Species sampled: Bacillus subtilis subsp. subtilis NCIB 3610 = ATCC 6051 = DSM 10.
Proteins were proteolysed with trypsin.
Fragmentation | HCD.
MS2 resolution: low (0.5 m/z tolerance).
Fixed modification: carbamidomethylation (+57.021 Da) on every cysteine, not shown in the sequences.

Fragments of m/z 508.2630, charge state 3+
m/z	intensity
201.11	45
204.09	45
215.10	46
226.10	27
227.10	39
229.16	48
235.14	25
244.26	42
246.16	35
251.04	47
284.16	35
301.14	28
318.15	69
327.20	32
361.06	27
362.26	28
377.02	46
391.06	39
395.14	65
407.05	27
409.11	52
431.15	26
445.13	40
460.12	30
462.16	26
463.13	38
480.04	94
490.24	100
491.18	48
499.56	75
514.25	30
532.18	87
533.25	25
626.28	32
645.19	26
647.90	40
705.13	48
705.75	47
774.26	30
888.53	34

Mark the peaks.
204.09 (y2), 318.15 (y3), 431.15 (y4), 532.18 (y5), 645.19 (y6), 774.26 (y7), 888.53 (y8), 445.13 (y8++), 647.90 (y11++), 705.13 (y12++), 229.16 (b2), 301.14 (y3-NH3), 514.25 (y5-H2O), 201.11 (a2), 533.25 (y5 13C)

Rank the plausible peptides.
IDYDKNEITLNGK (99%)